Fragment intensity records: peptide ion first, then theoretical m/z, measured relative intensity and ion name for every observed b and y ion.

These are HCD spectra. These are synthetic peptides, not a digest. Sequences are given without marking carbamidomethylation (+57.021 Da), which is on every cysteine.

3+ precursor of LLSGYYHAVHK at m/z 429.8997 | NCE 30
147.113	240	y1
227.175	280	b2
284.172	290	y2
296.172	60	y5++
377.703	110	y6++
383.240	80	y3
454.277	250	y4
459.235	130	y7++
487.746	280	y8++
531.262	999	y9++
587.804	210	y10++
591.336	340	y5
754.399	270	y6
917.463	60	y7
974.484	60	y8
1061.516	50	y9

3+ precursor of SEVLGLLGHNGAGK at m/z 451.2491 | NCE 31
147.113	100	y1
204.134	80	y2
217.082	999	b2
275.171	30	y3
292.151	70	y6++
316.150	250	b3
320.662	120	y7++
332.193	70	y4
377.204	320	y8++
433.746	130	y9++
446.236	160	y5
462.257	639	y10++
518.799	460	y11++
568.333	170	y12++
583.295	150	y6
640.316	719	y7
753.400	470	y8
866.484	50	y9
906.504	20	b9
923.506	350	y10
1036.590	50	y11

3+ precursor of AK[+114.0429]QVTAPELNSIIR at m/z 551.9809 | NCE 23
175.119	20	y1
288.203	20	y2
314.182	20	b2
321.682	30	b5++
357.201	30	b6++
358.227	20	y6++
401.287	30	y3
405.727	20	b7++
442.241	20	b3
470.248	40	b8++
471.274	999	y8++
488.319	70	y4
506.793	90	y9++
526.790	30	b9++
541.309	40	b4
583.812	10	b10++
602.362	180	y5
627.328	10	b11++
642.357	70	b5
713.394	310	b6
715.446	90	y6
844.489	40	y7
939.489	50	b8
941.541	160	y8
1012.579	10	y9

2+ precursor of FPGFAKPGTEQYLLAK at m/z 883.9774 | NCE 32
147.113	170	y1
218.150	300	y2
245.128	120	b2
302.150	549	b3
331.234	220	y3
444.318	120	y4
449.218	180	b4
483.269	10	y8++
520.255	300	b5
560.306	40	y10++
580.790	150	b11++
607.381	80	y5
624.353	60	y11++
648.350	410	b6
659.872	10	y12++
662.322	200	b12++
718.864	80	b13++
733.406	30	y13++
735.440	50	y6
745.403	40	b7
761.917	60	y14++
775.406	20	b14++
802.425	20	b8
810.443	210	y15++
864.483	20	y7
903.472	70	b9
965.530	20	y8
1022.552	60	y9
1032.515	40	b10
1119.604	999	y10
1160.573	60	b11
1247.699	140	y11
1318.737	130	y12
1323.637	70	b12
1436.721	80	b13
1465.805	20	y13
1522.826	80	y14
1549.805	50	b14
1620.842	20	b15

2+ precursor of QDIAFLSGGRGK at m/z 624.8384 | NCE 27
147.113	97	y1
204.134	32	y2
244.093	451	b2
357.177	419	b3
411.235	64	y8++
417.257	32	y4
428.214	193	b4
446.754	64	y9++
474.278	322	y5
503.296	322	y10++
551.786	64	b11++
560.809	97	y11++
561.310	999	y6
575.282	161	b5
674.394	774	y7
688.366	64	b6
821.463	677	y8
892.500	774	y9
1005.584	226	y10
1102.564	97	b11
1120.611	64	y11

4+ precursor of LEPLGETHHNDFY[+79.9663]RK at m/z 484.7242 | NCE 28
147.113	60	y1
243.134	450	b2
347.160	90	y4++
461.695	30	y6++
495.209	170	y11+++
530.224	210	y7++
532.903	140	y12+++
565.254	999	y13+++
598.753	140	y8++
649.277	140	y9++
693.312	190	y4
742.309	989	y11++
798.851	529	y12++
808.339	80	y5
922.382	130	y6
1059.441	30	y7

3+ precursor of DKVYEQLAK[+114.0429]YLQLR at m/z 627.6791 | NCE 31
175.119	130	y1
244.129	200	b2
288.203	150	y2
343.198	160	b3
346.708	20	y5++
382.185	60	b6++
416.262	390	y3
438.727	30	b7++
467.777	220	y6++
474.245	10	b8++
503.296	150	y7++
506.261	90	b4
529.346	539	y4
559.838	60	y8++
595.314	90	b9++
623.867	30	y9++
635.304	90	b5
676.846	30	b10++
688.388	70	y10++
692.409	999	y5
733.388	40	b11++
763.362	200	b6
769.920	170	y11++
819.454	150	y12++
876.446	180	b7
934.547	360	y6
947.483	190	b8
1005.584	310	y7
1118.668	90	y8
1189.621	20	b9
1246.727	20	y9

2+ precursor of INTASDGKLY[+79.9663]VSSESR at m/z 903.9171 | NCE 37
175.119	200	y1
228.134	509	b2
262.151	519	y2
329.182	310	b3
391.194	90	y3
400.219	30	b4
478.226	170	y4
510.724	20	y8++
565.258	480	y5
574.771	120	y9++
602.278	20	b6
603.282	250	y10++
660.795	100	y11++
664.326	460	y6
704.311	200	y12++
739.830	120	y13++
787.394	50	b8
790.354	190	y14++
847.375	150	y15++
900.479	70	b9
907.356	759	y7
1020.440	999	y8
1143.508	50	b10
1148.535	150	y9
1205.556	649	y10
1320.583	210	y11
1407.615	350	y12
1478.652	100	y13
1579.700	50	y14

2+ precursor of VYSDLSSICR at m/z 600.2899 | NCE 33
175.119	50	y1
263.139	210	b2
335.150	50	y2
350.171	40	b3
448.234	30	y3
465.198	30	b4
535.266	150	y4
622.298	440	y5
735.382	300	y6
850.409	190	y7
937.441	999	y8
1100.504	130	y9

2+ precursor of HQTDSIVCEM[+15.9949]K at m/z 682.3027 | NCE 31
147.113	20	y1
266.125	150	b2
294.148	40	y2
482.199	20	b4
583.221	40	y4
682.315	999	b6
781.384	40	b7
882.406	20	y7
941.415	20	b8
1070.457	30	b9
1098.481	70	y9
1226.539	30	y10

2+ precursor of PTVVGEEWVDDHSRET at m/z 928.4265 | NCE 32
199.108	689	b2
298.176	999	b3
397.245	280	b4
405.209	80	y3
454.266	40	b5
492.241	210	y4
572.755	40	y9++
583.309	120	b6
629.300	899	y5
637.276	30	y10++
701.797	20	y11++
712.351	140	b7
726.326	30	b13++
730.308	140	y12++
744.327	480	y6
779.842	180	y13++
804.376	30	b14++
829.376	140	y14++
859.354	430	y7
868.897	50	b15++
879.900	80	y15++
898.430	60	b8
958.422	370	y8
997.499	40	b9
1112.526	30	b10
1144.502	470	y9
1227.553	30	b11
1273.544	330	y10
1364.612	20	b12
1402.587	180	y11
1459.608	979	y12
1558.677	440	y13
1657.745	100	y14
1758.793	40	y15

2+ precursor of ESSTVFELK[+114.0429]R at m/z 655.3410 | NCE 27
175.119	60	y1
217.082	30	b2
304.114	10	b3
403.730	20	y5++
405.162	40	b4
417.257	70	y2
453.264	20	y6++
503.788	10	y7++
504.230	20	b5
530.341	140	y3
547.304	30	y8++
590.820	20	y9++
659.383	250	y4
806.452	999	y5
905.520	230	y6
1006.568	100	y7
1093.600	80	y8

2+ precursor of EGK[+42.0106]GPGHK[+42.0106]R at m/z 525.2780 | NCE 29
175.119	170	y1
318.682	230	y5++
345.224	250	y2
347.193	310	y6++
357.177	360	b3
414.198	80	b4
432.246	370	y7++
460.757	290	y8++
482.283	180	y3
539.305	130	y4
636.358	589	y5
693.379	999	y6
705.331	30	b7
875.437	30	b8

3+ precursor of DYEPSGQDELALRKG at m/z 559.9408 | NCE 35
204.134	50	y2
272.682	20	y5++
279.098	460	b2
360.235	100	y3
408.140	80	b3
473.319	90	y4
543.799	160	y10++
587.315	210	y11++
635.841	999	y12++
657.441	110	y6
700.362	40	y13++
786.483	90	y7
901.510	100	y8
1029.569	20	y9
1086.590	40	y10
1173.622	60	y11